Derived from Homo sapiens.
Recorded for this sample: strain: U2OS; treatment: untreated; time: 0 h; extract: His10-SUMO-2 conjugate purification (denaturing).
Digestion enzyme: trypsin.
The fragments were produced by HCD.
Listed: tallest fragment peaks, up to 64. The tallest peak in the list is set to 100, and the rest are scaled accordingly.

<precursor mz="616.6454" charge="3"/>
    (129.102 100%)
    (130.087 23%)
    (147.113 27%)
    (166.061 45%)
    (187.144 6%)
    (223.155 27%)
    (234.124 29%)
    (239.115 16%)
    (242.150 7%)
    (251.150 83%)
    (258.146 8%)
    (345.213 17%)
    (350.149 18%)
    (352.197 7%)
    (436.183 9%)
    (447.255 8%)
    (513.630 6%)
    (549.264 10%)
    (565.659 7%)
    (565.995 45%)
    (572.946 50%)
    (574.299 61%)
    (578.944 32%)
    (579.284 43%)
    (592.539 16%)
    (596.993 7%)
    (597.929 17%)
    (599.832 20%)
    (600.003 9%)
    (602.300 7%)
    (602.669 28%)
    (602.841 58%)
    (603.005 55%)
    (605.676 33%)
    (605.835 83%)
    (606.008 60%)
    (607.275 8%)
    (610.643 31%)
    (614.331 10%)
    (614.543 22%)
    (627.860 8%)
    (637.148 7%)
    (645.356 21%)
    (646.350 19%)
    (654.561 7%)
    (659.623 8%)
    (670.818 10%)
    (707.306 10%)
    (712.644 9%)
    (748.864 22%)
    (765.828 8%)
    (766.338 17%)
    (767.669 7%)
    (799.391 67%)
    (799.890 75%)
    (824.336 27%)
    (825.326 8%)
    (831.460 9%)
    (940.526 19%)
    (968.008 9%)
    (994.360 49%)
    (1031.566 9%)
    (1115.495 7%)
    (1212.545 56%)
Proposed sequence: IHTGVKPYKC(+57.02)DLC(+57.02)EK (0.99)
Mods: carbamidomethylation on C10 and carbamidomethylation on C13
Chemical formula: C80H130N22O24S2
Calculated mass: 1846.9070 Da
Mass error: +4.0 ppm
Intensity explained: 41%
Backbone bonds with an ion: 10 of 14
Source protein: Zinc finger protein 445 (ZNF445, P59923)
Residues: 534-548
Protein's organism: Homo sapiens
Marked peaks:
129.102	y1-18
130.087	y1-17
147.113	y1
223.155	a2
251.150	b2
258.146	y2-18
352.197	b3
436.183	y3
549.264	y4
578.944	y14^3+
579.284	y14^3+ iso1
610.643	prec-18^3+
670.818	y10^2+
748.864	y12^2+
799.391	y13^2+
799.890	y13^2+ iso1
824.336	y6
1115.495	y8
1212.545	y9